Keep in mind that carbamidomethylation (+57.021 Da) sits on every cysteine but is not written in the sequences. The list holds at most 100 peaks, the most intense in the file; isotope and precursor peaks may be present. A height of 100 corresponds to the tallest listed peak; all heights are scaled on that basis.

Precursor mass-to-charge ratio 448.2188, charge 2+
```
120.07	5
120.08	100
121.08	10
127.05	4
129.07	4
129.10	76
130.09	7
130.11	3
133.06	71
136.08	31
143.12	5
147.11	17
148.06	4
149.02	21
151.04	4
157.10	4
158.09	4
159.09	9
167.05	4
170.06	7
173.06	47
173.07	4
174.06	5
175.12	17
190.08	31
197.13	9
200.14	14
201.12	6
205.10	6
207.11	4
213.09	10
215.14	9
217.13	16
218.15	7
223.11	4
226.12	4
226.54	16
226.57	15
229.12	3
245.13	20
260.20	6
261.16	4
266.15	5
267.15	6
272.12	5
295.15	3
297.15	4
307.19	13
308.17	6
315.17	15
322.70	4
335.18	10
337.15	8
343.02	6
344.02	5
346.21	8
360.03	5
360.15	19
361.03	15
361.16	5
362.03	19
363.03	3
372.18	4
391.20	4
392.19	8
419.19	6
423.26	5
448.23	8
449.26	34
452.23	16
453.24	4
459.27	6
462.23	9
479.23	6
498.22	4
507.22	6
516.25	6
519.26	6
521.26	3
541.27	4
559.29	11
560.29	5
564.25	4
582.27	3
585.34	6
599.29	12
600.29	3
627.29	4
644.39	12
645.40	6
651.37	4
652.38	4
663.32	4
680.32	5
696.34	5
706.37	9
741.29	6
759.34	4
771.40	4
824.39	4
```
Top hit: AKDPFFGN, probability 0.98
Modified residues: none; Elemental formula: C42H58N10O12; Precursor error: -0.6 ppm; Bonds covered: 6 of 7; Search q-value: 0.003; Protein: Sugar ABC transporter substrate-binding protein (CBS1_03595, A0ABX5QR18); Organism: Fervidobacterium changbaicum; Neutral mass: 894.423 Da; Residues whose order the peaks leave open: P4-F5
What each peak is:
- 120.08: Imm-F
- 121.08: Imm-F iso1
- 133.06: y1
- 173.06: y2-NH3
- 174.06: y2-NH3 iso1
- 190.08: y2
- 200.14: b2
- 297.15: b3-H2O
- 315.17: b3
- 337.15: y3
- 360.15: internal DPF
- 361.16: internal DPF iso1
- 559.29: b5
- 560.29: b5 iso1
- 564.25: y5-NH3
- 824.39: y7

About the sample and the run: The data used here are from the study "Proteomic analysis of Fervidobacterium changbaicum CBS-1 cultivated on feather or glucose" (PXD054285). Species of origin: Fervidobacterium changbaicum. Recorded for this sample: strain: CBS-1; genome: CP026721. Digested with trypsin. The peptides were measured on Orbitrap Exploris 480.